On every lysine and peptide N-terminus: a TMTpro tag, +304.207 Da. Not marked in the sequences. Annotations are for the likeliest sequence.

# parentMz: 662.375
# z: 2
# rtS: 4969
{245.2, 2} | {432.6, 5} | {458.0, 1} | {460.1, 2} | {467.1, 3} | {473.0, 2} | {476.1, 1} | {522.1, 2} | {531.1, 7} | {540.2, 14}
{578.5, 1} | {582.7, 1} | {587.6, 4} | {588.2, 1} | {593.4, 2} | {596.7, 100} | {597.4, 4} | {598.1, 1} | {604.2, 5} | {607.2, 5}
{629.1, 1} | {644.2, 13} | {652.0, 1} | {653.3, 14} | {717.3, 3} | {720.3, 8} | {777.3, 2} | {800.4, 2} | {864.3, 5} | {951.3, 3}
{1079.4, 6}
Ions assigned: 460.1 (y4); 604.2 (y6); 717.3 (y7); 607.2 (b3); 720.3 (b4); 777.3 (b5); 864.3 (b6); 951.3 (b7); 1079.4 (b8); 653.3 (precursor-H2O^2)
Match: SSQIGSSQLL
Estimated probability: 99%
Elemental formula: C50[13C]7H99N13[15N]2O20 | Monoisotopic mass: 1322.7366 Da | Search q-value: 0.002 | Protein: KAT8 regulatory NSL complex subunit 3 (KANSL3, Q9P2N6) | Protein positions: 554-563 | Protein's organism: Homo sapiens | Observed mass: 1322.735 Da | Peptide ends: one end was not made by the enzyme | Residues whose order the peaks leave open: S1-Q3

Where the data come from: Sample species: Homo sapiens. Recorded for this sample: strain: THP-1; material: cells, anti-FLAG immunoprecipitate; treatment: anti-FLAG pull-down; mixed bait: parental, FLAG-KANSL2, FLAG-KANSL3, FLAG-KAT8. The digestion used trypsin. Recorded with CID fragmentation (instrument: Orbitrap Fusion Lumos). Fragment tolerance: 0.5 m/z.